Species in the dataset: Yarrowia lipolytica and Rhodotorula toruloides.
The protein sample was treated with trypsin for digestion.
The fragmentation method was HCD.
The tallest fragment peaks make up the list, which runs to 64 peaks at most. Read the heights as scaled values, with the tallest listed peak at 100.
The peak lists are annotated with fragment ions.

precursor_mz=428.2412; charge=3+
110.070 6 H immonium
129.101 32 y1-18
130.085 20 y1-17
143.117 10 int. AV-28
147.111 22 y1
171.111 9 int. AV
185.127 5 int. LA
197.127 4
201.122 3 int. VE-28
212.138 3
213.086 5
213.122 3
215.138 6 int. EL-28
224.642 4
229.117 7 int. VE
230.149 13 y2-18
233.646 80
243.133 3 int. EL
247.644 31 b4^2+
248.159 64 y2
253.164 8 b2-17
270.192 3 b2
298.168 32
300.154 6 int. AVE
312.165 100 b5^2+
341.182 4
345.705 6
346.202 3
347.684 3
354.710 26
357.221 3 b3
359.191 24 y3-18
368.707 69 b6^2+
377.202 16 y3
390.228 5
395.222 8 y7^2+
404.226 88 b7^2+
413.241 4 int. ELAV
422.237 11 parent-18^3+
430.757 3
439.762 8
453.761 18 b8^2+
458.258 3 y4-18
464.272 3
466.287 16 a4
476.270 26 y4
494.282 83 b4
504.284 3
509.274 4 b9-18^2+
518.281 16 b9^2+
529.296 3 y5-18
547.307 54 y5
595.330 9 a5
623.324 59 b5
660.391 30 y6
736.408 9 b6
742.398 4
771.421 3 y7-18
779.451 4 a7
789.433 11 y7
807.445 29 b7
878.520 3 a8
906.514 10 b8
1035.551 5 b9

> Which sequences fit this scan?
IRSHELAVETK (near certain, 99%)

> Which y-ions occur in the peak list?
y1, y2, y3, y4, y5, y6 and y7.